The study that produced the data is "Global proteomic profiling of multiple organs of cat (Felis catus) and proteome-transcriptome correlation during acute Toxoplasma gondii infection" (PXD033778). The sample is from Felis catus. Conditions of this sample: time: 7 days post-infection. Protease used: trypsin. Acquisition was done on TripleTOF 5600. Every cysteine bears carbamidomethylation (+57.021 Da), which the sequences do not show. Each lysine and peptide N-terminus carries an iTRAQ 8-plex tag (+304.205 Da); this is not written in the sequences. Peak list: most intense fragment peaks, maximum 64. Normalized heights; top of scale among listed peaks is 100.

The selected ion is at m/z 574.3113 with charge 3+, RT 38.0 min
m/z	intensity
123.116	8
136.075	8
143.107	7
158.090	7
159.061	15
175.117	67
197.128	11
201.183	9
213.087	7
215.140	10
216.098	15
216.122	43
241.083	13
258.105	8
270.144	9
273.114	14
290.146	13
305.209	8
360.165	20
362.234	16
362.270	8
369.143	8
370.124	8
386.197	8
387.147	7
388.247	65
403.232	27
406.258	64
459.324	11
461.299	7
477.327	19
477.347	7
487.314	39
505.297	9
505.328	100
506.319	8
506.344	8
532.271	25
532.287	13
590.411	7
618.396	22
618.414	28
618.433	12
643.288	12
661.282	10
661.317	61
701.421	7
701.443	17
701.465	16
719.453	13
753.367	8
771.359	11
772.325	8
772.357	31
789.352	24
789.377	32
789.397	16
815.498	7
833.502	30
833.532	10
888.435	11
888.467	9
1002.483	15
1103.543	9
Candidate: TVLTNVQEELDR (confidence 99%)
Molecular formula: C66[13C]7H125N20[15N]O26
Calculated mass: 1719.9310 Da
Matched intensity: 59%
Protein match: Dynein light intermediate chain (DYNC1LI2, A0ABI7W4X0)
Protein's organism: Felis catus
Neutral mass: 1719.912 Da
Stretches of unproven order: none
Peak annotations:
* 158.09 = y1-NH3
* 175.12 = y1
* 197.13 = int. LT-H2O
* 215.14 = int. LT
* 216.10 = int. TN
* 273.11 = y2-NH3
* 290.15 = y2
* 386.20 = y3-NH3
* 403.23 = y3
* 406.26 = b1
* 477.33 = a2
* 487.31 = b2-H2O
* 505.33 = b2
* 532.27 = y4
* 590.41 = a3
* 618.41 = b3
* 661.32 = y5
* 701.44 = b4-H2O
* 719.45 = b4
* 771.36 = y6-H2O
* 772.36 = y6-NH3
* 789.38 = y6
* 815.50 = b5-H2O
* 833.50 = b5
* 888.44 = y7
* 1002.48 = y8
* 1103.54 = y9